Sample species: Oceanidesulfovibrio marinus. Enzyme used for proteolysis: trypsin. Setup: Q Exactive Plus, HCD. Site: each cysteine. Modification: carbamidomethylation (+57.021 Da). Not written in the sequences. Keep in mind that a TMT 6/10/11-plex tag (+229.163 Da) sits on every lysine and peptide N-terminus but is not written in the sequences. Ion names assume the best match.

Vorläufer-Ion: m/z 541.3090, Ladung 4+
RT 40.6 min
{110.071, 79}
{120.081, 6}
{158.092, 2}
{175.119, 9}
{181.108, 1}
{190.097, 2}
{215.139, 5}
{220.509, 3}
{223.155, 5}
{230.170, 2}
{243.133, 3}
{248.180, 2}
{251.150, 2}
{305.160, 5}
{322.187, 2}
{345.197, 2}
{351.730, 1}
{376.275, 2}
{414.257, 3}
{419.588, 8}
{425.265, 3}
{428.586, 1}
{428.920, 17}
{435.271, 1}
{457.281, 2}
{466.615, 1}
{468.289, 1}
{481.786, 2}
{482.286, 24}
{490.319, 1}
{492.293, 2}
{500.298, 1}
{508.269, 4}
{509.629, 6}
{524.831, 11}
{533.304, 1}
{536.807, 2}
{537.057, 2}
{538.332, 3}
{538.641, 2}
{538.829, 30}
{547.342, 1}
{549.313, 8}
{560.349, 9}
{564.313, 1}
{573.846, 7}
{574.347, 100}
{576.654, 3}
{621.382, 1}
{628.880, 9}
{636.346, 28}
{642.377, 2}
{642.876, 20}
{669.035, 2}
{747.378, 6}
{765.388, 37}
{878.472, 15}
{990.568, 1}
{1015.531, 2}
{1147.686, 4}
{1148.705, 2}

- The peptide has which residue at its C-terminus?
  Arginine, i.e. R.

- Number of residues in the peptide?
  15 residues in total.

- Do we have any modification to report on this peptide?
  No reportable modification.

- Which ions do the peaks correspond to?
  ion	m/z
y1 +R	175.12
y2 +F	322.19
y3 +I	435.27
y4 +G	492.29
y5 +G	549.31
y6 +S	636.35
y7 +E	765.39
y8 +I	878.47
y9 +H	1015.53
y9 2+	508.27
b1 +D	345.20
b2 2+ +K	351.73
b3 2+ +F	425.27
b4 2+ +N	482.29
b5 2+ +L	538.83
b6 +A	1147.69
b6 2+	574.35
b7 2+ +H	642.88
b7 3+	428.92
b8 3+ +I	466.62
b9 3+ +E	509.63
b10 3+ +S	538.64
b12 3+ +GG	576.65
y1-NH3	158.09
y2-NH3	305.16
y7-H2O	747.38
p-H2O 4+	536.81
p-NH3 4+	537.06
IE-CO internal	215.14
HI-CO internal	223.16
IE internal	243.13
HI internal	251.15
Imm-H	110.07
Imm-F	120.08
tag ion	230.17

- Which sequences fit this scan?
  DKFNLAHIESGGIFR - 99%

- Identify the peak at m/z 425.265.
  The ion observed at m/z 425.265 is b3 2+. It represents the first 3 residues (DKF), charge 2+.

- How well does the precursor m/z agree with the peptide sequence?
  The theoretical value, m/z 541.3085, yields a relative error of +0.9 ppm.